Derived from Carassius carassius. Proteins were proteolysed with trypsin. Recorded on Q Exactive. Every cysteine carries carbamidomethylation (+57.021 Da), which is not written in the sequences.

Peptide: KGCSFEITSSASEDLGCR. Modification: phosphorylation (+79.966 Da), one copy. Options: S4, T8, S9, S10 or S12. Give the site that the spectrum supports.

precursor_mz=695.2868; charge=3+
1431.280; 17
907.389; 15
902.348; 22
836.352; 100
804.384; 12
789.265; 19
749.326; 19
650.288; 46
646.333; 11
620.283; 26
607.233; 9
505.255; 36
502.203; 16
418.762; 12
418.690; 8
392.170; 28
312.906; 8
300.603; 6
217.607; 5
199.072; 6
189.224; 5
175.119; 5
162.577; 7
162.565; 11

Modification at S4 explains b6 at 789.265 and b7 at 902.348; modification at T8 does not. b8^2 at 502.203, b6 at 789.265 and b7 at 902.348: consistent with S4, not with S9. When tested against b8^2 at 502.203, b6 at 789.265 and b7 at 902.348, the placement at S4 holds and the placement at S10 does not. The site is S4, that is, KGCS(ph)FEITSSASEDLGCR.

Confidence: 99%
Peak assignments: [(175.119, "y1"), (392.170, "y3"), (502.203, "b8^2"), (505.255, "y4"), (620.283, "y5"), (749.326, "y6"), (789.265, "b6"), (836.352, "y7"), (902.348, "b7"), (907.389, "y8")]